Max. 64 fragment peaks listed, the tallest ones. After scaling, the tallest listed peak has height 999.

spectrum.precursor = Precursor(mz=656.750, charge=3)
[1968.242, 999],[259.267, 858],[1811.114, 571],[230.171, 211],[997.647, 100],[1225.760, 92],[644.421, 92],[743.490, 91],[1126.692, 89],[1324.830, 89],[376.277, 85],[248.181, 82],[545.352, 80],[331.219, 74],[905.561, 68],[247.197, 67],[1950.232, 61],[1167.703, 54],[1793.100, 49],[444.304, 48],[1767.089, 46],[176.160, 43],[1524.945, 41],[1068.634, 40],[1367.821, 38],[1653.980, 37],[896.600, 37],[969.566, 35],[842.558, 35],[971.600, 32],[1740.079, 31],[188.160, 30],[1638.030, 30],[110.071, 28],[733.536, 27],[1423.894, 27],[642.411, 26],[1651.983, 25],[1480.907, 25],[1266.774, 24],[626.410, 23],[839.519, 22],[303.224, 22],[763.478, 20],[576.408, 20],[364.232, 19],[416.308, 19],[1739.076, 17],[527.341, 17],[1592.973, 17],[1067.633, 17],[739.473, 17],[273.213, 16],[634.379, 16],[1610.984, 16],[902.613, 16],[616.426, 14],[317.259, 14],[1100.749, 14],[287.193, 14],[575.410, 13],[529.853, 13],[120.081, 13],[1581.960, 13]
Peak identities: y1 +K(+229.16) 376.277; y2 +K(+229.16) 733.536; y3 +Y 896.600; y4 +T 997.647; y5 +E 1126.692; y6 +V 1225.760; y7 +V 1324.830; y8 +V 1423.894; y9 +T 1524.945; y10 +I 1638.030; b1 +(+229.16)-T 331.219; b2 +I 444.304; b3 +T 545.352; b4 +V 644.421; b5 +V 743.490; b6 +V 842.558; b7 +E 971.600; b10 +TYK(+229.16) 1592.973; b3-H2O 527.341; b4-H2O 626.410; a1 303.224; a2 416.308; a4 616.426; precursor 1968.242; tag ion 230.171
Top candidate: (+229.16)-TITVVVETYK(+229.16)K(+229.16) (confidence 99%)
Mods: a TMT 6/10/11-plex tag on the N-terminus, a TMT 6/10/11-plex tag on K10 and a TMT 6/10/11-plex tag on K11; Calculated mass: 1967.2275 Da; Matched intensity: 49%; Cleavages seen: 10 of 10; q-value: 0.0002; From protein: Small ribosomal subunit protein uS17 (rpsQ, P12874); Residues: 22-32; Protein's organism: Bacillus subtilis

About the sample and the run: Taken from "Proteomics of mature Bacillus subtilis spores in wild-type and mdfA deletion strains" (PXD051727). Taxon: Bacillus subtilis PY79. Sample conditions: strain: PY79; material: mature spores; extract: high pH reversed-phase peptide fraction; fraction: 7. Proteins were proteolysed with trypsin. Instrument = Orbitrap Fusion.